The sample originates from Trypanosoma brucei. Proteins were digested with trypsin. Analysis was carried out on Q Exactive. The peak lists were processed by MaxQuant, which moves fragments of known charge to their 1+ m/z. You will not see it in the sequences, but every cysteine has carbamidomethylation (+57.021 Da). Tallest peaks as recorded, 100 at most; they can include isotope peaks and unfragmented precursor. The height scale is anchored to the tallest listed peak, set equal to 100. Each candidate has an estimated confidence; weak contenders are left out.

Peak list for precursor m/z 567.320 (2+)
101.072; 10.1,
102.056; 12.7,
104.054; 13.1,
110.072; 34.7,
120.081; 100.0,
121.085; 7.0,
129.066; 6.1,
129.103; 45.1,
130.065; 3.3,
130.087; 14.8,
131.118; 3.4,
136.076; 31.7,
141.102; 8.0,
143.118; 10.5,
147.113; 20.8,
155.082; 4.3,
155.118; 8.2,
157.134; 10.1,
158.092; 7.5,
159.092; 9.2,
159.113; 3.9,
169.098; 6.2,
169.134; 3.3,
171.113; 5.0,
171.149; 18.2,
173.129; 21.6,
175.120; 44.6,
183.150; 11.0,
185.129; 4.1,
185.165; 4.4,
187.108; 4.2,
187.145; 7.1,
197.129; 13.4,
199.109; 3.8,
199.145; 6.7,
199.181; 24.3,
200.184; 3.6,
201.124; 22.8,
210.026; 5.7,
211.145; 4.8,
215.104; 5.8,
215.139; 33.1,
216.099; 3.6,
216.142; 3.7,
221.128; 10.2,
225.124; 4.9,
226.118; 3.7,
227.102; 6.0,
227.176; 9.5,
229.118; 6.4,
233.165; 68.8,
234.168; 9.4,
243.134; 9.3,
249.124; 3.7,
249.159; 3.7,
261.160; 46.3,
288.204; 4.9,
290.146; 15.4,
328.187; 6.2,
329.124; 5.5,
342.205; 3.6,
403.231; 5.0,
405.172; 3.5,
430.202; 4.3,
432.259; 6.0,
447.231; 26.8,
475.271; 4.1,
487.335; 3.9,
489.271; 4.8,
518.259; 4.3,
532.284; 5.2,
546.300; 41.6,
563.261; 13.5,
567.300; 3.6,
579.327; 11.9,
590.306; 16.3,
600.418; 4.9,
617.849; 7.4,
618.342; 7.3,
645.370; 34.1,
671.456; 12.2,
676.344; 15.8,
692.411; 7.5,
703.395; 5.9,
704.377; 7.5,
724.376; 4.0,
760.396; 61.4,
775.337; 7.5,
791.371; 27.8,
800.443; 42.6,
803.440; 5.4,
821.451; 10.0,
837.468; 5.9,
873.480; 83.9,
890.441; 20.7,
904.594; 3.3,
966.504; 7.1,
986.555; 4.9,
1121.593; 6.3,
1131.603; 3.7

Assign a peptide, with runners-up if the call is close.
FLLDVVSQGR, 99%

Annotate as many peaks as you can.
101.072 → imm. Q
120.081 → imm. F
121.085 → imm. F M+1
158.092 → y(1)-NH3+
175.120 → y(1)+
233.165 → a(2)+
234.168 → a(2)+ M+1
261.160 → b(2)+
328.187 → internal LDV
342.205 → internal LLD
430.202 → y(4)-NH3+
447.231 → y(4)+
489.271 → b(4)+
546.300 → y(5)+
645.370 → y(6)+
760.396 → y(7)+
873.480 → y(8)+
986.555 → y(9)+

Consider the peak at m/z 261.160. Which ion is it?
m/z 261.160: b(2)+, the first 2 residues (FL), charge 1+.